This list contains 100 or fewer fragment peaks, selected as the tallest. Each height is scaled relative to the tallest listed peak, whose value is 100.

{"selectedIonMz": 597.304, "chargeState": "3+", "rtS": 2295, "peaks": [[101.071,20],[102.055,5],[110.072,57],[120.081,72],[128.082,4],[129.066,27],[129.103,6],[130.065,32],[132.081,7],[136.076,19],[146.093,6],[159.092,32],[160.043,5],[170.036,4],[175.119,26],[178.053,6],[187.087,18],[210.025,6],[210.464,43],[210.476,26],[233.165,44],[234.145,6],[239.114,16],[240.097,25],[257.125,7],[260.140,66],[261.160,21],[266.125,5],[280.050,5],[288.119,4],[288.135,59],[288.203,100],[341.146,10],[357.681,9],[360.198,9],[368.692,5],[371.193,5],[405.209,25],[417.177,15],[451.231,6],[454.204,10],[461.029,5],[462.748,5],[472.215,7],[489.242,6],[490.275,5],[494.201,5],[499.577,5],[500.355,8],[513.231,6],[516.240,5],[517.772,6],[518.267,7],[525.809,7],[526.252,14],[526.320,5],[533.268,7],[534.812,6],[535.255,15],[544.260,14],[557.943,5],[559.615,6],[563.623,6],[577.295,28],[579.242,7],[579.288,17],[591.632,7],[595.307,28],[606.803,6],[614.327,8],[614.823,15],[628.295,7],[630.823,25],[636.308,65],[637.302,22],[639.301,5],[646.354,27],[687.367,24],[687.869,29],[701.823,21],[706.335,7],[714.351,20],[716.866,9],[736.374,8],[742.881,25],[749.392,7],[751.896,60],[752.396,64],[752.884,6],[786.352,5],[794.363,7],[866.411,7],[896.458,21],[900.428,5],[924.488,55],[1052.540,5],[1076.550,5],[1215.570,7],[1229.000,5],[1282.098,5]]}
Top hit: TWELAHQPLHSSDLR
Certainty: firm
Chemical formula: C79H120N24O24
Bonds covered: 11 of 14
Protein: A disintegrin and metalloproteinase with thrombospondin motifs 16 (ADAMTS16, Q8TE57)
Location: 225-239
Ions assigned: {"175.12": "y1 +R", "288.20": "y2 +L", "577.30": "y5 +SSD", "714.35": "y6 +H", "357.68": "y6^2", "924.49": "y8 +PL", "462.75": "y8^2", "1052.54": "y9 +Q", "595.31": "y10^2 +H", "630.82": "y11^2 +A", "687.37": "y12^2 +L", "751.90": "y13^2 +E", "563.62": "y14^3 +W", "288.14": "b2 +TW", "417.18": "b3 +E", "866.41": "b7", "1076.55": "b9 +PL", "517.77": "y9-H2O^2", "518.27": "y9-NH3^2", "742.88": "y13-H2O^2", "260.14": "a2", "591.63": "precursor-NH3^3", "266.13": "internal HQ", "451.23": "internal ELAH", "101.07": "immonium Q", "102.06": "immonium E", "110.07": "immonium H", "159.09": "immonium W", "687.87": "y12^2 isotope", "752.40": "y13^2 isotope"}

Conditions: Sample source (organism): Homo sapiens. Sample conditions: strain: U2OS; material: cells; method: Q Exactive HF; fraction: F4. Protease used: trypsin. Ion dissociation was performed by HCD.